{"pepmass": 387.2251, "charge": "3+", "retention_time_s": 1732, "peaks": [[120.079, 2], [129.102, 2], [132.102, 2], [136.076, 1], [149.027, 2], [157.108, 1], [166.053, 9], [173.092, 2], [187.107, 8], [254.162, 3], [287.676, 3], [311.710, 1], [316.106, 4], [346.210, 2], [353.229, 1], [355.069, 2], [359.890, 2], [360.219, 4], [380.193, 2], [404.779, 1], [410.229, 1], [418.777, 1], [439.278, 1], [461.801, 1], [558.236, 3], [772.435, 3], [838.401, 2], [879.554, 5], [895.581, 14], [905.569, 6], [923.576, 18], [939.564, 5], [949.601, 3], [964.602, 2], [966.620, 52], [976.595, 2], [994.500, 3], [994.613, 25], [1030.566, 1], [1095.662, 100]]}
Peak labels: 166.05 y1 +M[Oxidation] | 254.16 b2 +RP | 353.23 b3 +V | 311.71 b5++ +LR | 418.78 b7++ +LT | 923.58 b8 +S | 994.61 b9 +A | 173.09 y2-CH4SO | 939.56 y9-CH4SO | 905.57 b8-H2O | 976.60 b9-H2O | 895.58 a8 | 966.62 a9
Leading candidate: RPVLRLTSAM[Oxidation]
ID confidence: high, 99%
Competing matches: none found
Modified residues: oxidation on M10
Formula: C49H90N16O14S
Error: -0.7 ppm
Intensity explained: 46%
Protein match: Rho guanine nucleotide exchange factor 1 (ARHGEF1, Q92888)
Organism: Homo sapiens
Residues the ladder does not order: R1-P2, L4-R5, L6-T7

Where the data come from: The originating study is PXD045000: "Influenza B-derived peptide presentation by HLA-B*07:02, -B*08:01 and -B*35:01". The sample was obtained from Homo sapiens. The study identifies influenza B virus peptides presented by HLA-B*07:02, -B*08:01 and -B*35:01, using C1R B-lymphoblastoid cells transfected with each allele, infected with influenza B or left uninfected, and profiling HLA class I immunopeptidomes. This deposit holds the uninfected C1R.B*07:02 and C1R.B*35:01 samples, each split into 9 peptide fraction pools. The sample: strain: C1R.B*07:02; material: B-lymphoblastoid cells; genotype: transfected with HLA-B*07:02; treatment: uninfected; extract: HLA class I peptides immunopurified with W6/32 antibody; fraction: pool 8. Enzyme field: none; sample not digested. Instrument for these spectra: Q Exactive.